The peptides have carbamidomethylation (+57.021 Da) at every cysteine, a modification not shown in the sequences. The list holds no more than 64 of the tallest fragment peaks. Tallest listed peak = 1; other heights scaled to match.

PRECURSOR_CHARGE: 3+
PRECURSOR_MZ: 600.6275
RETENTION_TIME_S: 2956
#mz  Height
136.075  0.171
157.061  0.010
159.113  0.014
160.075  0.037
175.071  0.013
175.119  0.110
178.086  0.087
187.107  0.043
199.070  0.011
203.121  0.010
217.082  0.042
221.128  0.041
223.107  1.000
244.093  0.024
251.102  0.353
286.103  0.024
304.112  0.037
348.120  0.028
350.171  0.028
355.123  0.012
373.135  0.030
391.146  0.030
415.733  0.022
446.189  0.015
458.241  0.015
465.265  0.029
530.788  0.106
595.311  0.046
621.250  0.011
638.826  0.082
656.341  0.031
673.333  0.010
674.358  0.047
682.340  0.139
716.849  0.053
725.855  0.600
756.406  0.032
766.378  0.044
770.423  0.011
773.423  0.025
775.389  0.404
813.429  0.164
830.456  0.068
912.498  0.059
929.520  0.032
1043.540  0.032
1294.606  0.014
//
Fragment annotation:
| m/z | ion |
|---|---|
| 175.119 | y1 +R |
| 830.456 | y9 |
| 415.733 | y9++ |
| 929.520 | y10 +V |
| 465.265 | y10++ |
| 530.788 | y11++ +M |
| 595.311 | y12++ +E |
| 638.826 | y13++ +S |
| 682.340 | y14++ +S |
| 725.855 | y15++ +S |
| 775.389 | y16++ +V |
| 251.102 | b2 +SY |
| 350.171 | b3 +V |
| 458.241 | y4-NH3 |
| 756.406 | y8-NH3 |
| 813.429 | y9-NH3 |
| 912.498 | y10-NH3 |
| 1043.540 | y11-NH3 |
| 673.333 | y14-H2O++ |
| 716.849 | y15-H2O++ |
| 766.378 | y16-H2O++ |
| 223.107 | a2 |
| 157.061 | SS-H2O internal |
| 159.113 | VS-CO internal |
| 175.071 | SS internal |
| 187.107 | VS internal |
| 199.070 | SE-H2O internal |
| 217.082 | SE internal |
| 286.103 | SSE-H2O internal |
| 304.112 | SSE internal |
| 348.120 | SEM internal |
| 391.146 | SSSE internal |
| 136.075 | immonium Y |
Best candidate: SYVSSSEMVGGGLASGRR - near certain
PTMs: none | Theoretical neutral mass: 1798.8632 Da | Error: -1.4 ppm | Matched intensity: 91% | Species: Felis catus | Precursor neutral mass: 1798.861 Da

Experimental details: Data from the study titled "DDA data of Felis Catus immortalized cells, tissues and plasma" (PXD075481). The material is from Felis catus. Resource study building a PeptideAtlas of the domestic cat proteome from immortalized feline cell lines, several tissues and serum using DDA proteomics. Tissues come from a single healthy cat, acquired as technical replicate runs; the aim is identification coverage, not comparison between groups. Sample conditions: material: brain tissue; health: healthy. Proteolysis: trypsin. Instrument and fragmentation method: Q Exactive HF, HCD.